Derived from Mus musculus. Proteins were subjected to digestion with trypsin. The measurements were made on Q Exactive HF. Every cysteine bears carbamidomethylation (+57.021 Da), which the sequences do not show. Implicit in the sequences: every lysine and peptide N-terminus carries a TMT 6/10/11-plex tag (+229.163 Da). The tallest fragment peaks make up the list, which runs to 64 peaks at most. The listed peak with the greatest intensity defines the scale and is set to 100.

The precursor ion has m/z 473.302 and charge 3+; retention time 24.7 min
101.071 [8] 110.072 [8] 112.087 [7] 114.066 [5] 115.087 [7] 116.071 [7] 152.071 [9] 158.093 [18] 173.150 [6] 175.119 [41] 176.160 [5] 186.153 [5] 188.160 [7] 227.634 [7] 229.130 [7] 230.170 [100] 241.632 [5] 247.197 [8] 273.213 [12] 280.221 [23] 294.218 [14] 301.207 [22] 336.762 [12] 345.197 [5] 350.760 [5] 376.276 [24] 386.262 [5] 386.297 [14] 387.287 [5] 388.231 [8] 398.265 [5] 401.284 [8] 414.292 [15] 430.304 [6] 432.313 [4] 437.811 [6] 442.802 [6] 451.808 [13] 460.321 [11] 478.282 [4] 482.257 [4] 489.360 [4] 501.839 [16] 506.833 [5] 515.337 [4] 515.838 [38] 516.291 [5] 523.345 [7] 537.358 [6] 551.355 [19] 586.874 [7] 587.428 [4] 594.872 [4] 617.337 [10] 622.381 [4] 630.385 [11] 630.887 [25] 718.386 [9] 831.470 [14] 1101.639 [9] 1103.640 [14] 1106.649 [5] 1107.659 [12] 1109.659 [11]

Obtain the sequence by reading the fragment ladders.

The uncharged mass of the precursor at m/z 473.302 (3+) is 1416.884 Da.

The y series goes from the C-terminus, and its starting value is water plus a proton (19.018):
y1 175.119: +156.101 = R
y 388.231: +213.112 = tentatively G + R, or N + V, order unknown
y 516.291: +128.060 = Q
y 617.337: +101.046 = T
y 718.386: +101.049 = T
y 831.470: +113.084 = L/I
MH+ - last y ion: 586.42 = K(+229.16) with the terminal +229.16

Together the steps give KLTTQ<gap 213.112>R, with each open stretch written as its mass. L = Leu or Ile.

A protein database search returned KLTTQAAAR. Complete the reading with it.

AAA accounts for the 213.112 gap (calc. 213.111).
Calculated mass 1416.882 Da; observed 1416.884 Da.

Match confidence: near certain
Peak identities:
- imm Q, 101.071
- imm R-NH3, 112.087
- y1-NH3, 158.093
- y1, 175.119
- y2-NH3, 229.130
- whole tag, 230.170
- b1(2+), 294.218
- b2(2+), 350.760
- y4, 388.231
- b3(2+), 401.284
- b4-H2O(2+), 442.802
- b4(2+), 451.808
- b5-H2O(2+), 506.833
- b5(2+), 515.838
- y5, 516.291
- b6(2+), 551.355
- b7(2+), 586.874
- b1, 587.428
- y6, 617.337
- y7, 718.386
- y8, 831.470